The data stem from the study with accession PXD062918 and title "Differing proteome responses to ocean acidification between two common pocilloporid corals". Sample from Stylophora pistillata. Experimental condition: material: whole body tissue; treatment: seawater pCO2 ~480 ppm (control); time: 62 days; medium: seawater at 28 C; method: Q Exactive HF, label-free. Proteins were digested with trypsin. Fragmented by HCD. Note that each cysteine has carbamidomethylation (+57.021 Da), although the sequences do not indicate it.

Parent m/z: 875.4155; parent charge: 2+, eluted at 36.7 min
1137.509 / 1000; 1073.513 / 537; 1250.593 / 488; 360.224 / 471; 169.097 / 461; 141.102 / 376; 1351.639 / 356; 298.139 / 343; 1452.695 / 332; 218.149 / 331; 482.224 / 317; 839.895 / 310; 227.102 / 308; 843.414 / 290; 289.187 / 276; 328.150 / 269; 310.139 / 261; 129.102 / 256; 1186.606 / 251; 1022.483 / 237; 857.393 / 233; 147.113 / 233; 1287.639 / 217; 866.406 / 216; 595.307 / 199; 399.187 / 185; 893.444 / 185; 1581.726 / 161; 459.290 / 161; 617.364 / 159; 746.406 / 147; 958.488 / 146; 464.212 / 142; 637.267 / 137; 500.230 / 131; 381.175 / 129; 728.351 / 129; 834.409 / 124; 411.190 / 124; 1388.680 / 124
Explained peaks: {"147.113": "y1", "218.149": "y2", "289.187": "y3", "360.224": "y4", "459.290": "y5", "617.364": "y7", "746.406": "y8", "893.444": "y9", "1022.483": "y10", "1137.509": "y11", "1250.593": "y12", "1351.639": "y13", "1452.695": "y14", "1581.726": "y15", "839.895": "y16 2+", "169.097": "b2", "298.139": "b3", "399.187": "b4", "500.230": "b5", "728.351": "b7", "857.393": "b8", "129.102": "y1-H2O", "958.488": "y10-CH4SO", "1073.513": "y11-CH4SO", "1287.639": "y13-CH4SO", "381.175": "b4-H2O", "482.224": "b5-H2O", "595.307": "b6-H2O", "141.102": "a2", "843.414": "parent-CH4SO 2+", "866.406": "parent-H2O 2+", "227.102": "int PE", "310.139": "int PET-H2O", "328.150": "int PET"}
Best match: APETTLDEM[Oxidation]ESAVAAAK, probability 99%
Monoisotopic mass: 1748.8138 Da; Error: +1.5 ppm; Neutral mass: 1748.816 Da